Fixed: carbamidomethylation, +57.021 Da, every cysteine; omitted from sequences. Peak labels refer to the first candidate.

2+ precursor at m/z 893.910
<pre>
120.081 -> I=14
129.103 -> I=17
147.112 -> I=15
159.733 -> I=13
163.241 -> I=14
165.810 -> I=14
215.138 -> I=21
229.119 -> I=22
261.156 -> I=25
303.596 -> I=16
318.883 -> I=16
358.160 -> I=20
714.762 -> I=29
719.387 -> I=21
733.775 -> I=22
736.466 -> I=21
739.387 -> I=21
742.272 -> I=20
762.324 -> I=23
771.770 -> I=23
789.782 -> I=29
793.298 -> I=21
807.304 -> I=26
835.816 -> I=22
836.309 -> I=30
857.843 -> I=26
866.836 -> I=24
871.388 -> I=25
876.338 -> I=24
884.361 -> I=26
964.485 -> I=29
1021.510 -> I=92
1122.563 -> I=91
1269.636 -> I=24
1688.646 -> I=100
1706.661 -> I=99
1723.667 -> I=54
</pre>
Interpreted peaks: [(147.11, "y1 +K"), (739.39, "y6"), (964.49, "y8 +PQ"), (1021.51, "y9 +G"), (1122.56, "y10 +T"), (1269.64, "y11 +F"), (229.12, "b2 +LD"), (358.16, "b3 +E"), (129.10, "y1-18"), (120.08, "immonium F")]
Top candidate: LDECFTGPQFSNMLK
How sure: 0.99
Could also be: none
Modifications: only the fixed ones; Intensity explained: 30%; Backbone bonds with an ion: 8 of 14

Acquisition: The study covers Spodoptera frugiperda and Trichoplusia ni. Sample details: strain: High Five; material: cells; extract: tryptic peptides, high pH reversed-phase prefractionated; method: MaxQuant Andromeda peak list, HCD FTMS. Digestion: trypsin. Peaks come from MaxQuant's processed lists, in which most multiply charged fragments are given as 1+.